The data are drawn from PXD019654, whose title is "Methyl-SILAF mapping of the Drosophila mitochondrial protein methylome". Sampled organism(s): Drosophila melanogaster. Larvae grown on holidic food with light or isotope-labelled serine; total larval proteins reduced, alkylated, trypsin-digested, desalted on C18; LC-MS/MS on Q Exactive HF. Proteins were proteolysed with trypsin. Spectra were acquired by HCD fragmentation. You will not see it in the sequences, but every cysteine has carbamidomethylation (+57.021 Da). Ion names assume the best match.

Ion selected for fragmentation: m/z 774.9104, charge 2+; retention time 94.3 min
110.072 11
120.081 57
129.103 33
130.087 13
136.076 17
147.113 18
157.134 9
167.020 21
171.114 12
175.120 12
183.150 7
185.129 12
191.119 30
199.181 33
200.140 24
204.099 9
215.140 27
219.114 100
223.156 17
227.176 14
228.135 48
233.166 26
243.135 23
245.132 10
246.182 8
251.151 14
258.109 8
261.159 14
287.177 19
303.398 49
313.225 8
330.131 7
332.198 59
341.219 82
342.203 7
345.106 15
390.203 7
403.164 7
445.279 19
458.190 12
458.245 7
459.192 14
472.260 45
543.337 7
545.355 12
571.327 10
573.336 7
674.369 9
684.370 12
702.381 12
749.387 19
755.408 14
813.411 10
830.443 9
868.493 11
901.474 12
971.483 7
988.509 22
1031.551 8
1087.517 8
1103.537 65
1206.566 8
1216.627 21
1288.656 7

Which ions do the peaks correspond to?
ion	m/z
y1	147.113
y6	684.370
y7	755.408
y8	868.493
y9	1031.551
y11	1288.656
b2	261.159
b3	390.203
y1-H2O	129.103
y1-NH3	130.087
y3-H2O	313.225
a2	233.166
imm H	110.072
imm F	120.081
imm Y	136.076

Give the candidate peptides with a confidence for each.
- FIEQYIASEHALK	good, 95%
Apparently also in the isolation window: FALIDSAQEQAQVK (2+, m/z 774.41): b2 219.114, y2 246.182, b3 332.198, b4 445.279, y5 573.336, y6 702.381, y7 830.443, y8 901.474, y9 988.509, b10 1103.537, y11 1216.627